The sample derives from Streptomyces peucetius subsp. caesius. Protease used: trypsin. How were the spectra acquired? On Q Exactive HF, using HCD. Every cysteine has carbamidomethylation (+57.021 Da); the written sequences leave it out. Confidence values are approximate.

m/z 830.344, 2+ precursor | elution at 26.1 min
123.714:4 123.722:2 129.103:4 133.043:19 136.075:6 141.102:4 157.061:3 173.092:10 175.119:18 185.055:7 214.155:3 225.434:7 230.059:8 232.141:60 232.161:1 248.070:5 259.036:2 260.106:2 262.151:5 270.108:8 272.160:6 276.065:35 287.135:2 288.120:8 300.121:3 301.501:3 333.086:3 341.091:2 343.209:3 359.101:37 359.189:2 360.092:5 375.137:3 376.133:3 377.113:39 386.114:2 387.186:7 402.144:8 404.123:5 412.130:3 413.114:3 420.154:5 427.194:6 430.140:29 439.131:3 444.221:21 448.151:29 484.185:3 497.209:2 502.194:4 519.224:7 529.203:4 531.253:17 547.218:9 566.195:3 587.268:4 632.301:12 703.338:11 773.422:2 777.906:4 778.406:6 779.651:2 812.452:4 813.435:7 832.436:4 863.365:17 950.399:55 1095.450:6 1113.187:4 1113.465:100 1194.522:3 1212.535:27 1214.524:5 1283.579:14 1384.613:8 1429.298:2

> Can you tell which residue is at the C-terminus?
R (arginine).

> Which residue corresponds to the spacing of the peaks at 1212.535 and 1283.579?
The distance between the peaks is 71.044, which fits the residue mass of alanine (A), 71.037.

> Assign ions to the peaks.
175.119 is y1 +R, 232.141 is y2 +G, 444.221 is y4 +PD, 531.253 is y5 +S, 632.301 is y6 +T, 703.338 is y7 +A, 863.365 is y8 +C, 950.399 is y9 +S, 1113.465 is y10 +Y, 1212.535 is y11 +V, 1283.579 is y12 +A, 1384.613 is y13 +T, 276.065 is b2 +CD, 377.113 is b3 +T, 448.151 is b4 +A, 547.218 is b5 +V, 427.194 is y4-NH3, 1095.450 is y10-H2O, 1194.522 is y11-H2O, 359.101 is b3-H2O, 430.140 is b4-H2O, 529.203 is b5-H2O, 133.043 is a1, 248.070 is a2, 420.154 is a4, 519.224 is a5, 173.092 is internal TA, 270.108 is internal PDG, 272.160 is internal TAV, 288.120 is internal DTA, 300.121 is internal SPD, 387.186 is internal DTAV, 136.075 is Imm-Y

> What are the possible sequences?
CDTAVYSCATSPDGR
Match confidence: firm

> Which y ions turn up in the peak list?
y1, y2, y4, y5, y6, y7, y8, y9, y10, y11, y12 and y13.

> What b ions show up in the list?
b2, b3, b4 and b5.